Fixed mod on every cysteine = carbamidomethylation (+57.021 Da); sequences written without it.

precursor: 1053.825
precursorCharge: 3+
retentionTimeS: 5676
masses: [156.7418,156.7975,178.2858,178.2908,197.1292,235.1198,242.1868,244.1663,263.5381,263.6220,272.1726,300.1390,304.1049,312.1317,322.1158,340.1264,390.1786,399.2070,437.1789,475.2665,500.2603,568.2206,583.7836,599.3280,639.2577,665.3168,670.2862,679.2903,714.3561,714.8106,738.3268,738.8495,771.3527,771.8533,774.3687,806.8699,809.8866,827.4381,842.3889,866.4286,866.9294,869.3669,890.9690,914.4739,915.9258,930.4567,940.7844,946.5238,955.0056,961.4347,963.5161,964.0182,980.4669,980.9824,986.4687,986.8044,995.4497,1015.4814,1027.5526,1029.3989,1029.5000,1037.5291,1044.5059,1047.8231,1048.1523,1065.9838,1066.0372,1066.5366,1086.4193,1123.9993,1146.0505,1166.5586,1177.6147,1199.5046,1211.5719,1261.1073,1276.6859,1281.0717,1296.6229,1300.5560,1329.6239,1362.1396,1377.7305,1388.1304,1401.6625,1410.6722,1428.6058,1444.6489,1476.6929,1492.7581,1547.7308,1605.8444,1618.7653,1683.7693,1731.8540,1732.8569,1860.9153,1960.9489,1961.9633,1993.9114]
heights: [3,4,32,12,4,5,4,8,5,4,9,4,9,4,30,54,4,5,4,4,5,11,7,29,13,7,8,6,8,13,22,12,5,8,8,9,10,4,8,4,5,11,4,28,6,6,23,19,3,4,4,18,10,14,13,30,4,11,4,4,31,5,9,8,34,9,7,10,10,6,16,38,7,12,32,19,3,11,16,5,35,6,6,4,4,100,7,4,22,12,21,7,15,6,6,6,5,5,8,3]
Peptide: DSHPMAVMCGITGALAAFYHDSLDVNNPR (99%)
Mods: only the fixed ones
Elemental formula: C135H207N39O43S3
Theoretical neutral mass: 3158.4372 Da
Intensity explained: 81%
Cleavages seen: 26 of 28
Protein's organism: Escherichia coli
Labelled peaks: 235.1198 internal-HP; 272.1726 y(2); 300.1390 internal-PMA; 312.1317 a(3); 322.1158 b(3)-H2O; 340.1264 b(3); 399.2070 internal-PMAV; 437.1789 b(4); 500.2603 y(4); 568.2206 b(5); 583.7836 y(10)++; 599.3280 y(5); 639.2577 b(6); 665.3168 y(11)++; 670.2862 b(13)-H2O++; 679.2903 b(13)++; 714.3561 y(6); 714.8106 b(14)++; 738.3268 b(7); 738.8495 y(12)++; 771.3527 b(15)++; 771.8533 b(15)++ iso1; 774.3687 y(13)++; 806.8699 b(16)++; 809.8866 y(14)++; 827.4381 y(7); 842.3889 b(17)++; 866.4286 y(15)++; 866.9294 y(15)++ iso1; 869.3669 b(8); 914.4739 y(8); 915.9258 b(18)++; 930.4567 y(17)++; 940.7844 y(26)+++; 980.9824 y(18)++; 986.4687 y(27)+++; 986.8044 y(27)+++ iso1; 1015.4814 y(28)+++; 1029.3989 b(9); 1029.5000 y(9); 1037.5291 y(19)++; 1047.8231 parent-H2O+++; 1048.1523 parent-NH3+++; 1065.9838 b(20)++; 1066.0372 y(20)++; 1066.5366 y(20)++ iso1; 1086.4193 b(10); 1146.0505 y(21)++; 1166.5586 y(10); 1199.5046 b(11); 1211.5719 y(22)++; 1261.1073 y(23)++; 1281.0717 b(24)++; 1296.6229 y(24)++; 1300.5560 b(12); 1329.6239 y(11); 1362.1396 y(25)++; 1401.6625 y(26)-H2O++; 1410.6722 y(26)++; 1428.6058 b(14); 1444.6489 b(27)++; 1476.6929 y(12); 1547.7308 y(13); 1618.7653 y(14); 1683.7693 b(17); 1731.8540 y(15); 1732.8569 y(15) iso1; 1960.9489 y(18); 1961.9633 y(18) iso1; 1993.9114 b(19)

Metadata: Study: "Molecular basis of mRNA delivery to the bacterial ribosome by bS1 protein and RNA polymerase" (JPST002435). Sample from Escherichia coli. The sample: fraction: peptide SEC fraction 8. enzyme=trypsin. The instrument in this experiment was Orbitrap Fusion Lumos; ions were fragmented by HCD.